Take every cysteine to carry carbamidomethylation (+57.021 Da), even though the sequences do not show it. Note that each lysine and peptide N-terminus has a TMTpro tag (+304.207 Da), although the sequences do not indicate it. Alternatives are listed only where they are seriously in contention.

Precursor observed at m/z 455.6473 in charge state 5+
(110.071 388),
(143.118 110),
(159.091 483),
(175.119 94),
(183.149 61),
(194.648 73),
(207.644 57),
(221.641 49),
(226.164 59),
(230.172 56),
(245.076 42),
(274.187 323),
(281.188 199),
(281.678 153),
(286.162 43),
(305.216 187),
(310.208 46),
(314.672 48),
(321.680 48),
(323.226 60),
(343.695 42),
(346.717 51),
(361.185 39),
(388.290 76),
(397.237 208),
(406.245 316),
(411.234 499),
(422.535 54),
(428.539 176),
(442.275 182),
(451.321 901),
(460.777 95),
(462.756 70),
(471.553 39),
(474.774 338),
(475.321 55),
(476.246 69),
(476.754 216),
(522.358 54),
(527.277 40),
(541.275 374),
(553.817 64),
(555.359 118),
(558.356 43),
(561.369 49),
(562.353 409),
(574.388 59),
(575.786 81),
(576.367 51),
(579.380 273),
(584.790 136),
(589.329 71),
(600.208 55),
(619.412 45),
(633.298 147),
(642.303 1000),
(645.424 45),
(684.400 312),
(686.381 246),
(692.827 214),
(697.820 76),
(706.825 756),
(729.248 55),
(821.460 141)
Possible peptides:
- HIEHMESDELGLQK (99%)
PTMs: only the fixed ones | Elemental formula: C86[13C]14H162N22[15N]4O31S | Theoretical neutral mass: 2273.1971 Da | Error: +1.3 ppm | Intensity explained: 63% | Bond coverage: 11 of 13 | From protein: E3 ubiquitin-protein ligase BRE1B (RNF40, O75150) | Neutral mass: 2273.200 Da | Residues whose order the peaks leave open: L10-L12
Peaks accounted for: 451.321 y1; 226.164 y1(2+); 579.380 y2; 553.817 y7(2+); 442.275 b1; 221.641 b1(2+); 555.359 b2; 684.400 b3; 821.460 b4; 411.234 b4(2+); 476.754 b5(2+); 541.275 b6(2+); 361.185 b6(3+); 584.790 b7(2+); 642.303 b8(2+); 428.539 b8(3+); 706.825 b9(2+); 471.553 b9(3+); 561.369 y2-H2O; 562.353 y2-NH3; 281.678 y2-NH3(2+); 575.786 b7-H2O(2+); 633.298 b8-H2O(2+); 697.820 b9-H2O(2+); 245.076 internal-DE; 110.071 imm H; 305.216 intact tag

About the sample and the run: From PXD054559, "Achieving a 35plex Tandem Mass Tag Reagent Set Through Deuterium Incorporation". The sample was taken from Homo sapiens. Sample conditions: material: cells. Digested with trypsin. The fragmentation method was HCD.